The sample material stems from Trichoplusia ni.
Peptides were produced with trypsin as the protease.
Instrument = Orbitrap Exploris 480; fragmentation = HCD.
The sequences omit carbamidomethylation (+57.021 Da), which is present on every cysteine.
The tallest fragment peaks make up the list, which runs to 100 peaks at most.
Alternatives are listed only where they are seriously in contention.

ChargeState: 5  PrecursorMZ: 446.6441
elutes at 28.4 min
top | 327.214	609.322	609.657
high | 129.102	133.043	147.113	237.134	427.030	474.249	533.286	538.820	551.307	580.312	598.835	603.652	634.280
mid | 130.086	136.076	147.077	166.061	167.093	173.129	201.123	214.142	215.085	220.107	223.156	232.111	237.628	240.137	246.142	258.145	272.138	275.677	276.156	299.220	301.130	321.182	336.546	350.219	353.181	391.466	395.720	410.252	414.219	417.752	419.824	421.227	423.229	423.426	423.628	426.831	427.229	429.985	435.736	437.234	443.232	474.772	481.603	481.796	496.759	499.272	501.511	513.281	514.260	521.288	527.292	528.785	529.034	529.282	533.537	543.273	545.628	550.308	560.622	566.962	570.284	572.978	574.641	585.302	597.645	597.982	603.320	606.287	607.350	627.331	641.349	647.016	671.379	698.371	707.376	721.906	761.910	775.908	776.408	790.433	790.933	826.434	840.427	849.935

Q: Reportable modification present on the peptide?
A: Modifications to report: none.

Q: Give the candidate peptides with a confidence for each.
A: VHIYHHTQHNTFRVVGRK
Confidence: 99%

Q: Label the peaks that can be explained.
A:
ion	m/z
y1-H2O	129.102
y9++	538.820
y10-NH3++	598.835
y1	147.113
b2	237.134
y17^5 M+1	427.030
y13+++	527.292
y8++	481.796
y1-NH3	130.086
y12++	721.906
y17^5	426.831
y14+++	572.978
y13++ M+1	790.933
y10++	607.350
y17^5 M+2	427.229
immonium Y	136.076
y11++	671.379
b3	350.219
y13++	790.433
b4	513.281
y12+++	481.603
y15+++	627.331